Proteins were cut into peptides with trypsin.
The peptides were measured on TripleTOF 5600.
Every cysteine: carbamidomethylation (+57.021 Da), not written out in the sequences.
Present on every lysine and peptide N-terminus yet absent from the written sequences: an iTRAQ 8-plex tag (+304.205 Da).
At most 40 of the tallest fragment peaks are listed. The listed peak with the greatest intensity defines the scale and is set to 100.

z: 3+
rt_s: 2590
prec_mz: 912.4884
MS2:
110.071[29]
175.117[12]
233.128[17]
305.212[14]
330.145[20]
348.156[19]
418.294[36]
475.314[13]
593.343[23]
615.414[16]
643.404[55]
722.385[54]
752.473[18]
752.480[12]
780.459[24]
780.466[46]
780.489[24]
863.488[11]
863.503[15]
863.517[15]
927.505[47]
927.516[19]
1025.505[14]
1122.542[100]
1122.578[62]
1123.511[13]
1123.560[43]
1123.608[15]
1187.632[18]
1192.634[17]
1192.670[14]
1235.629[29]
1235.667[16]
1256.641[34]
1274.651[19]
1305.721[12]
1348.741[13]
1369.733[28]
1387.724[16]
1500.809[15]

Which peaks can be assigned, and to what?
y10 1122.542, b4 643.404, y6 722.385, b6 927.505, b5 780.466, b1 418.294, b9-H2O 1256.641, y11 1235.629, imm. H 110.071, b10-H2O 1369.733, y5 593.343, internal PYS-H2O 330.145, internal PYS 348.156, b9 1274.651, a5 752.473, b8 1187.632, a4 615.414, b10 1387.724, b6-CH4SO 863.503, b11 1500.809, y9 1025.505, whole tag 305.212, b2 475.314, y1 175.117

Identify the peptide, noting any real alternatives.
IGPAHM(ox)PYSLLLPTSDEGLTFR
Confidence: 0.99
Lower-ranked matches: -